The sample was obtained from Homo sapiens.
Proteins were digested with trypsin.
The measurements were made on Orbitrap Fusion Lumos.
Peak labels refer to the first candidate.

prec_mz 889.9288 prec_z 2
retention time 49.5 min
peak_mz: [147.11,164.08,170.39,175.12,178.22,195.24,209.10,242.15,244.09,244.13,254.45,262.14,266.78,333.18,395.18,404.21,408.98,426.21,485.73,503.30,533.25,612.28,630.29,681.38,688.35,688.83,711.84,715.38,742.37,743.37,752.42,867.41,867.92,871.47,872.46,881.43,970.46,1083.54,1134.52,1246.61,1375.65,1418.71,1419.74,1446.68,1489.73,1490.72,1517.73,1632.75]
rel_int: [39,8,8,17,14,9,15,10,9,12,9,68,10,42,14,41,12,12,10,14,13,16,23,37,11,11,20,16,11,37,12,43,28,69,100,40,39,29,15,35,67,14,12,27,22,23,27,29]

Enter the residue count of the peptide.
15 residues long.

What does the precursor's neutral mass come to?
Computed: 1777.843 Da. Method: (m/z − 1.00728) × 2.

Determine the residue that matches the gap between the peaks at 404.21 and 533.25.
Gap 129.04: glutamate (E), residue mass 129.04.

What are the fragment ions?
y1 (147.11) | y2 (262.14) | y3 (333.18) | y4 (404.21) | y5 (533.25) | y12(2+) (711.84) | b2 (242.15) | b8 (970.46) | b8(2+) (485.73) | b9 (1083.54) | b10 (1246.61) | b11 (1375.65) | b12 (1446.68) | b13 (1517.73) | b14 (1632.75) | y2-H2O (244.13) | a13 (1489.73) | internal-QD (244.09) | a13 iso1 (1490.72)

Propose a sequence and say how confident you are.
LQDNVREDLYEAADK
Confidence: 99%

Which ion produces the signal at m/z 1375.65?
The peak at m/z 1375.65 is the ion b11, which here means the first 11 residues (LQDNVREDLYE), charge 1+.

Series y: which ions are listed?
y1, y2, y3, y4, y5 and y12.